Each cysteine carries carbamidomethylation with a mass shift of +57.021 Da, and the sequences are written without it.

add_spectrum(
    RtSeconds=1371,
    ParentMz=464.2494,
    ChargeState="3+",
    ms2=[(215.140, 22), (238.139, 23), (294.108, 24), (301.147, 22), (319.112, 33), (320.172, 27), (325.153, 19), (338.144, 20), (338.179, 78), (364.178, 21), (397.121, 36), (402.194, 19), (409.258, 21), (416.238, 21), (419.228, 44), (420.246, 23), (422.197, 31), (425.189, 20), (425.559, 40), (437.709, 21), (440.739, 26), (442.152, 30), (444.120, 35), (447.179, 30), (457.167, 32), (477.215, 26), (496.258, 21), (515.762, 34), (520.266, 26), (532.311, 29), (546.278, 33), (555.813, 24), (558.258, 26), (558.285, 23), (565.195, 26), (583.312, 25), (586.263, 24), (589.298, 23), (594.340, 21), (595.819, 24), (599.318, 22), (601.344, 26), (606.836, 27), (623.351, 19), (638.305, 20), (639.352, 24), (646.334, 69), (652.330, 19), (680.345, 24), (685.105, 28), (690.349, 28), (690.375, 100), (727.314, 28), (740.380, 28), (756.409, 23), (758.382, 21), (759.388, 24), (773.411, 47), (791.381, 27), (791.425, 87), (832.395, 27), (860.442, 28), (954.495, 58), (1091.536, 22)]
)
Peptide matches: {"VTVHYTGTLTNGK": 0.99}
Modifications: none | Chemical formula: C61H99N17O20 | Explained intensity: 37% | Bonds covered: 9 of 12 | Neutral mass: 1389.726 Da
Ion assignments: 690.375: y_7+; 791.425: y_8+; 338.179: TVH internal; 646.334: y_12++; 954.495: y_9+; 773.411: y_8-H2O+; 419.228: y_4+; 546.278: y_10++; 532.311: y_5+; 740.380: b_7-H2O+; 320.172: TVH-H2O internal; 595.819: y_11++; 1091.536: y_10+; 301.147: y_3-NH3+; 758.382: b_7+; 402.194: y_4-NH3+

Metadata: Species sampled: Adineta vaga. The sample: material: whole animal soluble protein extract. Enzyme: trypsin. These spectra were measured on timsTOF Pro.